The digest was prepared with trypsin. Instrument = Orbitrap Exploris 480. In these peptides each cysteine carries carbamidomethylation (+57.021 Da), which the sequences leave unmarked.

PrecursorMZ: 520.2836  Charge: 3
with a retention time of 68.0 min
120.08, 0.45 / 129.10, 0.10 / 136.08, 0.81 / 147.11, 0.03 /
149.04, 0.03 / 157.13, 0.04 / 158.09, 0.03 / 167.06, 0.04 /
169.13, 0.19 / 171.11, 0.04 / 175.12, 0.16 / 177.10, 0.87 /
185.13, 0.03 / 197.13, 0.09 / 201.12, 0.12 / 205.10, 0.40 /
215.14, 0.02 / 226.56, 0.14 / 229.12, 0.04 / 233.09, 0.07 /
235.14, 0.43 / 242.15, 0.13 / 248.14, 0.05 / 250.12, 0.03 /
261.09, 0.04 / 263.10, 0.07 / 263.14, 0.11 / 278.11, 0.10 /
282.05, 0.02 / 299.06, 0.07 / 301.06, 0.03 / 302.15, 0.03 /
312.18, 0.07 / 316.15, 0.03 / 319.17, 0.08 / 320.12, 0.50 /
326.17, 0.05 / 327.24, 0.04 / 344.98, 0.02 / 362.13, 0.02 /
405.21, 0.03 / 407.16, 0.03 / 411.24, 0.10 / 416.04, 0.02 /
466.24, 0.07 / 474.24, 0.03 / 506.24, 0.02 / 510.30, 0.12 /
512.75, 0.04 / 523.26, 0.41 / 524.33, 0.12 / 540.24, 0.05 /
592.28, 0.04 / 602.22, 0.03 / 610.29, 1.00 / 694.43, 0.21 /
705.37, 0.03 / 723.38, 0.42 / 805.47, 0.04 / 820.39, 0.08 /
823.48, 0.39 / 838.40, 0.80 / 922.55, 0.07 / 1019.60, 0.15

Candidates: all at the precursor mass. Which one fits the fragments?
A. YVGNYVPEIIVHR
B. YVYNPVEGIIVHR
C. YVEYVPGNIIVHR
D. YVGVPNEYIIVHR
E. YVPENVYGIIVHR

YVYNPVEGIIVHR (B). Matched b and y ions stand at 5 for A, 11 for B, 5 for C, 5 for D and 6 for E.

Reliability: 0.99
Peak labels: imm(Y) (136.08); a2 (235.14); y7 (823.48); y6 (694.43); y1 (175.12); y9 (1019.60); y4 (524.33); y9^2+ (510.30); b2 (263.14); y3 (411.24); y8 (922.55); y2 (312.18); b4 (540.24); int. PVE (326.17); y7-H2O (805.47); int. VYNP (474.24); y1-NH3 (158.09)